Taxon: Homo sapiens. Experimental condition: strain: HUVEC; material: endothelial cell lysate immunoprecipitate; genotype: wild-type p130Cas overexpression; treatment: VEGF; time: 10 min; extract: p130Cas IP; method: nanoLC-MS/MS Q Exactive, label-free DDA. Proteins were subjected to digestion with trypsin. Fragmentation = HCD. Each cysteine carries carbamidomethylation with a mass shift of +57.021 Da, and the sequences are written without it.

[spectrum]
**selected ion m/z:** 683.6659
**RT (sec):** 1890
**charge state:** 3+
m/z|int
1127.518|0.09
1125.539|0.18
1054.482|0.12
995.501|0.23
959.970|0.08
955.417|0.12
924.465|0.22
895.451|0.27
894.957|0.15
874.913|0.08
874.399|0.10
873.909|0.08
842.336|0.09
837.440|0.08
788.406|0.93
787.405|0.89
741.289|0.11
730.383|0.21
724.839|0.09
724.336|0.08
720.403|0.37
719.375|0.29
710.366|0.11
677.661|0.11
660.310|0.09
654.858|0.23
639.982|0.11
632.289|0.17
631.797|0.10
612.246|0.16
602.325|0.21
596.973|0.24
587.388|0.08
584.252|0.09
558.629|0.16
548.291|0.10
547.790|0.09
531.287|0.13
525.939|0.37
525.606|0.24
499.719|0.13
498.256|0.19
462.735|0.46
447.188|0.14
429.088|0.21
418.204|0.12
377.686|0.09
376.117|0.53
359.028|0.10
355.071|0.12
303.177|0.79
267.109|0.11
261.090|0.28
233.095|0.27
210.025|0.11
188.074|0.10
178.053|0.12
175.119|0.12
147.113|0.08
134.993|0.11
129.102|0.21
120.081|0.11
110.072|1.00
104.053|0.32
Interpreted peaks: 175.12: y1 +R | 303.18: y3 +AG | 418.20: y4 +D | 531.29: y5 +L | 602.33: y6 +A | 730.38: y7 +Q | 787.41: y8 +G | 924.47: y9 +H | 462.74: y9^2 | 995.50: y10 +A | 498.26: y10^2 | 547.79: y11^2 +V | 654.86: y13^2 +TL | 719.38: y14^2 +Q[Deamidated] | 837.44: y16^2 +VH | 558.63: y16^3 | 894.96: y17^2 +D | 596.97: y17^3 | 639.98: y18^3 +E | 261.09: b2 +ME | 376.12: b3 +D | 612.25: b5 +VH | 741.29: b6 +Q[Deamidated] | 842.34: b7 +T | 955.42: b8 +L | 1054.48: b9 +V | 631.80: b11^2 +AH | 660.31: b12^2 +G | 724.34: b13^2 +Q | 873.91: b16^2 +ALD | 710.37: y14-18^2 | 233.10: a2 | 584.25: a5 | 677.66: parent-18^3 | 267.11: internal-HQ[Deamidated] | 104.05: M immonium | 110.07: H immonium | 548.29: y11^2 isotope | 724.84: b13^2 isotope | 895.45: y17^2 isotope
What it could be:
1. MEDVHQ[Deamidated]TLVAHGQALDAGR, 0.99
Elemental formula: C85H137N27O30S; Theoretical neutral mass: 2047.9745 Da; Protein match: Breast cancer anti-estrogen resistance protein 1 (BCAR1, P56945); Taxon: Homo sapiens; Neutral mass: 2047.976 Da; Residues whose order the peaks leave open: V4-H5, A17-G18